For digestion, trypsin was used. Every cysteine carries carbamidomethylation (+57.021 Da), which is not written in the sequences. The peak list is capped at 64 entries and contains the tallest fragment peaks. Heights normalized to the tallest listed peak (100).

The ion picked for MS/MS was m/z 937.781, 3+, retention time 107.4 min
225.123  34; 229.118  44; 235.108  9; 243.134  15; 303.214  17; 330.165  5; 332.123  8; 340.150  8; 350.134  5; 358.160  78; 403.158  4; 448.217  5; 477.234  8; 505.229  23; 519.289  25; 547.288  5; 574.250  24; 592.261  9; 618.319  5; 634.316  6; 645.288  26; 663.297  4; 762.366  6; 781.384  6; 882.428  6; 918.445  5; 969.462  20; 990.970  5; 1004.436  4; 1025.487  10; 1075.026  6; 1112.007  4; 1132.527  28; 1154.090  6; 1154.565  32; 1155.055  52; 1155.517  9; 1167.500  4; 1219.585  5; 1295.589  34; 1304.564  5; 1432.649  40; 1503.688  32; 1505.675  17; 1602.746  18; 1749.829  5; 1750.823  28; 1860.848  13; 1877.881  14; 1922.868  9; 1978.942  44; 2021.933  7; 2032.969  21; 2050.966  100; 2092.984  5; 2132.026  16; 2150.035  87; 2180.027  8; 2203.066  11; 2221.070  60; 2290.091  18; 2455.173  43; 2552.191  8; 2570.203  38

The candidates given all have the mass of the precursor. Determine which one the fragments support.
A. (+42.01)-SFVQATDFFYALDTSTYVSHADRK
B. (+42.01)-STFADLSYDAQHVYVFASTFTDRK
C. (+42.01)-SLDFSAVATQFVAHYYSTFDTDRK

C fits best. b and y ions that find a matching peak: 2 for A, 2 for B and 22 for C.

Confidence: 99%
Peak annotations: 303.214 -> y2 +RK, 519.289 -> y4 +TD, 634.316 -> y5 +D, 781.384 -> y6 +F, 882.428 -> y7 +T, 969.462 -> y8 +S, 1132.527 -> y9 +Y, 1295.589 -> y10 +Y, 1432.649 -> y11 +H, 1503.688 -> y12 +A, 1602.746 -> y13 +V, 1749.829 -> y14 +F, 1877.881 -> y15 +Q, 1978.942 -> y16 +T, 1025.487 -> y17(2+) +A, 1075.026 -> y18(2+) +V, 243.134 -> b2 +(+42.01)-SL, 358.160 -> b3 +D, 505.229 -> b4 +F, 592.261 -> b5 +S, 663.297 -> b6 +A, 762.366 -> b7 +V, 1860.848 -> y15-NH3, 2290.091 -> y20-NH3, 2552.191 -> y22-NH3, 225.123 -> b2-H2O, 340.150 -> b3-H2O, 574.250 -> b5-H2O, 645.288 -> b6-H2O, 330.165 -> a3, 477.234 -> a4, 229.118 -> internal-LD, 235.108 -> internal-FS, 332.123 -> internal-DFS-H2O, 350.134 -> internal-DFS, 448.217 -> internal-ATQF